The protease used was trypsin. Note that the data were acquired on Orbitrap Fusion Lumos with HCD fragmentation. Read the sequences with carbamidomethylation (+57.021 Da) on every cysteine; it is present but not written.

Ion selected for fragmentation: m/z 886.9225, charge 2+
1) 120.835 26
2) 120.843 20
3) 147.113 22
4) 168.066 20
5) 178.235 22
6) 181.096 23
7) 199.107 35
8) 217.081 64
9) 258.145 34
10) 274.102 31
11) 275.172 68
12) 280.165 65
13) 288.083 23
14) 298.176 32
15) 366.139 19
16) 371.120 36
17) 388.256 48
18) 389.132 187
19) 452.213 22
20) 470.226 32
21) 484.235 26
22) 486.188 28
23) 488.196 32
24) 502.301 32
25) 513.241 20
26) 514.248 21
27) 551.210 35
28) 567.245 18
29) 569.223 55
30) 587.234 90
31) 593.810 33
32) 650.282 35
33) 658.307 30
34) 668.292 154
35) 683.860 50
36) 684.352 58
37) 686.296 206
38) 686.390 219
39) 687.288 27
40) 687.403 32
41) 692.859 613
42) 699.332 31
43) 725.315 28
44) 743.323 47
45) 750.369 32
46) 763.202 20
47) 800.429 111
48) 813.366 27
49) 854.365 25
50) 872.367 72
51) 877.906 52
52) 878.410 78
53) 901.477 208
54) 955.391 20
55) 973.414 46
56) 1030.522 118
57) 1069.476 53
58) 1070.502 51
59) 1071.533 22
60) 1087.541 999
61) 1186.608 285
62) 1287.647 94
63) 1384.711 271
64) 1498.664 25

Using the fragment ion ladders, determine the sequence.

Converting the precursor at m/z 886.9225 (2+) to neutral mass gives 1771.830 Da.

y series | from C-terminus | start H2O + H+ (19.018):
y1 147.113: +128.095 = K
y2 275.172: +128.059 = Q
y3 388.256: +113.084 = L/I
y4 502.301: +114.045 = N
y6 686.390: +184.089 = perhaps P + S (order unknown)
y7 800.429: +114.039 = N
y8 901.477: +101.048 = T
y9 1030.522: +129.045 = E
y10 1087.541: +57.019 = G
y11 1186.608: +99.067 = V
y12 1287.647: +101.039 = T
y13 1384.711: +97.064 = P
Gap between the last y ion and the whole peptide (MH+): 388.13 = a gap that this step does not resolve

b series from the N-terminal end, starting value H+ (1.007):
b2 217.081: +216.074 = perhaps D + T, or E + S (order unknown)
b3 274.102: +57.021 = G
b4 389.132: +115.030 = D
b5 486.188: +97.056 = P
b6 587.234: +101.046 = T
b7 686.296: +99.062 = V
b8 743.323: +57.027 = G
b9 872.367: +129.044 = E
b10 973.414: +101.047 = T
b(n) 1498.664: +525.250 = a gap that this step does not resolve
From the last b ion to the whole peptide (MH+ - H2O): 256.16 = perhaps K + Q (order unknown)

Sequence with mass gaps: [216.074]GDPTVGETN[184.089]NLQK. I and L are not distinguished.

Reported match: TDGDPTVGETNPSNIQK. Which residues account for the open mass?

TD weighs 216.075, for the gap of 216.074.
PS weighs 184.085, for the gap of 184.089.
Peptide mass: 1771.822 Da (calculated).

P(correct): 99%
Peak assignments:
147.11	y1
181.10	PT-H2O internal
199.11	PT internal
217.08	b2
258.15	y2-NH3
274.10	b3
275.17	y2
280.17	PTV-H2O internal
288.08	DGD internal
298.18	PTV internal
371.12	b4-H2O
388.26	y3
389.13	b4
486.19	b5
502.30	y4
569.22	b6-H2O
587.23	b6
593.81	y11 2+
658.31	a7
668.29	b7-H2O
683.86	y13-H2O 2+
684.35	y13-NH3 2+
686.30	b7
686.39	y6
692.86	y13 2+
725.32	b8-H2O
743.32	b8
750.37	y14 2+
800.43	y7
854.37	b9-H2O
872.37	b9
877.91	p-H2O 2+
878.41	p-NH3 2+
901.48	y8
955.39	b10-H2O
973.41	b10
1030.52	y9
1070.50	y10-NH3
1087.54	y10
1186.61	y11
1287.65	y12
1384.71	y13
1498.66	b15